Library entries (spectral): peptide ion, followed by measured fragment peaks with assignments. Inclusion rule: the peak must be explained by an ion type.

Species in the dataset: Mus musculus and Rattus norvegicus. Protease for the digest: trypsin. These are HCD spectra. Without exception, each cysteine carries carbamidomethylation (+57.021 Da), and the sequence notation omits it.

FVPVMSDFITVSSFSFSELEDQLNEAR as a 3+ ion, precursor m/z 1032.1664
-----
120.0807:1.00 (F immonium)
169.1331:0.09 (int(VP-CO))
175.1192:0.29 (y1)
197.1281:0.18 (int(VP))
201.1227:0.06 (int(TV))
207.1125:0.07 (int(SF-CO))
215.1387:0.07 (int(IT))
219.1495:0.28 (a2)
235.1064:0.08 (int(SF))
246.1547:0.36 (y2)
247.1438:0.13 (b2)
328.1676:0.06 (int(PVM))
344.1950:0.08 (b3)
375.1972:0.17 (y3)
489.2407:0.34 (y4)
530.2252:0.17 (int(PVMSD))
602.3253:0.24 (y5)
677.2932:0.13 (int(PVMSDF))
713.3472:0.10 (y6-NH3)
730.3817:0.30 (y6)
845.4055:0.49 (y7)
974.4530:0.53 (y8)
1087.5256:0.33 (y9)
1216.5669:0.20 (y10)
1303.6097:0.22 (y11)
1304.6072:0.25 (y11 iso1)
1450.6823:0.09 (y12)
1537.6895:0.08 (y13)
1538.7126:0.09 (y13 iso1)
-----
P(correct): 0.99

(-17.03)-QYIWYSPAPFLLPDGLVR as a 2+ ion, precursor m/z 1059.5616
-----
101.0714:0.05 (Q immonium)
120.0809:0.07 (F immonium)
136.0757:0.12 (Y immonium)
159.0914:1.00 (W immonium)
169.0968:0.06 (int(PA))
175.1191:0.20 (y1)
211.1453:0.05 (int(LP))
217.1347:0.04 (int(PF-CO))
245.1288:0.08 (int(PF))
251.1028:0.05 (int(YS))
272.1738:0.15 (int(IW-CO))
300.1702:0.05 (int(IW))
322.1529:0.07 (int(WY-CO))
350.1512:0.05 (int(WY))
358.2126:0.09 (int(PFL))
360.1950:0.05 (a3)
388.1876:0.14 (b3)
419.1728:0.06 (int(WYS-H2O))
437.1815:0.10 (int(WYS))
444.2919:0.38 (y4)
526.3056:0.04 (int(PAPFL))
546.2666:0.14 (a4)
547.2770:0.05 (a4 iso1)
574.2653:0.57 (b4)
656.3708:0.55 (y6)
769.4502:0.19 (y7)
824.3599:0.05 (b6)
882.5380:0.07 (y8)
1126.6572:0.44 (y10)
1294.7535:0.67 (y12)
1381.7820:0.29 (y13)
1544.8430:0.10 (y14)
-----
P(correct): 0.99

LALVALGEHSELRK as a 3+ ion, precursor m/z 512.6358
-----
110.0714:0.34 (H immonium)
129.1021:0.54 (y1-H2O)
130.0862:0.16 (y1-NH3)
147.1122:0.30 (y1)
157.1333:1.00 (a2)
185.1280:0.90 (b2)
298.2113:0.15 (b3)
385.2188:0.20 (y6(2+))
478.2516:0.26 (y8(2+))
534.7932:0.37 (y9(2+))
570.3127:0.64 (y10(2+))
619.8434:0.51 (y11(2+))
632.3669:0.26 (y5)
676.3862:0.40 (y12(2+))
711.9062:0.15 (y13(2+))
769.4288:0.20 (y6)
955.4976:0.43 (y8)
1068.5732:0.18 (y9)
-----
P(correct): 0.99